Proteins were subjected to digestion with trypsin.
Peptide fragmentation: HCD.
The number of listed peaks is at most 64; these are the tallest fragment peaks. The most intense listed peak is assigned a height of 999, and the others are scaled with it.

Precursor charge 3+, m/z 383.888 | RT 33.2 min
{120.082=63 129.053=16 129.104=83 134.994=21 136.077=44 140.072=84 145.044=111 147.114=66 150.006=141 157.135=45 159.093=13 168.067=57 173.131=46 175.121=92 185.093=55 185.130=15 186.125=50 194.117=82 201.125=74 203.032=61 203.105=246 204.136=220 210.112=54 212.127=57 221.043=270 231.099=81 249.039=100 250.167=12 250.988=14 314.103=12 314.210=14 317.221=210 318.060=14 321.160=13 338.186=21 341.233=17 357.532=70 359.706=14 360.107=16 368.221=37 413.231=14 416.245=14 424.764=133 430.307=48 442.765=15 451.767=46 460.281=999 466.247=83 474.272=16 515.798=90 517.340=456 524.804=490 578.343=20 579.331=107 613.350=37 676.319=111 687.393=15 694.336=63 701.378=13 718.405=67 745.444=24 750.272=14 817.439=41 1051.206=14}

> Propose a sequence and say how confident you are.
TEALRLQYR - 0.99

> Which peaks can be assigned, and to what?
136.077 -> immonium Y | 157.135 -> internal-AL-CO | 175.121 -> y1 | 185.130 -> internal-AL | 203.105 -> a2 | 231.099 -> b2 | 321.160 -> y2-NH3 | 338.186 -> y2 | 341.233 -> internal-ALR | 359.706 -> y5-NH3++ | 368.221 -> y5++ | 416.245 -> y6-NH3++ | 424.764 -> y6++ | 451.767 -> y7-NH3++ | 460.281 -> y7++ | 466.247 -> y3 | 515.798 -> y8-H2O++ | 524.804 -> y8++ | 579.331 -> y4 | 718.405 -> y5-NH3

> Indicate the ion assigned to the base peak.
m/z 460.281, ion y7++, the last 7 residues (ALRLQYR), charge 2+.

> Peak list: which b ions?
b2.